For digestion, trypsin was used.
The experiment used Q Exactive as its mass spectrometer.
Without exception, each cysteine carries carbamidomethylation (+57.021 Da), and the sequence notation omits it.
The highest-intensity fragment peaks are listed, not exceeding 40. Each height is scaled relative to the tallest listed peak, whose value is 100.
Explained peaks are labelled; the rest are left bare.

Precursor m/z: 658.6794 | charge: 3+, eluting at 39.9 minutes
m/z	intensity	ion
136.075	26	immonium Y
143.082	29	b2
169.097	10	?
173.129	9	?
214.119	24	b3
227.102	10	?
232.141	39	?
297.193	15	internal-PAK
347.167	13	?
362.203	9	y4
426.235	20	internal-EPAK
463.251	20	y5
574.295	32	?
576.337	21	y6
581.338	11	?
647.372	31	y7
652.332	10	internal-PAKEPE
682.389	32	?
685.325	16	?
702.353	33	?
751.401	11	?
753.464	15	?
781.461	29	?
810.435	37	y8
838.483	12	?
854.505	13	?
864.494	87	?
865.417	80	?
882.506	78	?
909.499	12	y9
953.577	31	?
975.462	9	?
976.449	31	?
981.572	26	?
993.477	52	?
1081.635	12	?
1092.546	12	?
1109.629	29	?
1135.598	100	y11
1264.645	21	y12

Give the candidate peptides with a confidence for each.
AAAAEPAKEPEVYALTSGAK
Estimated probability: 0.99
Looks chimeric with: VVRPETVTVQYQNIDGR, charge 3, m/z 658.68; its peaks: y2 232.141, y3 347.167, y5 574.295, b5 581.338, b6 682.389, y6 702.353, b7 781.461, y7 865.417, b8 882.506, b9 981.572, y8 993.477, y9 1092.546, b10 1109.629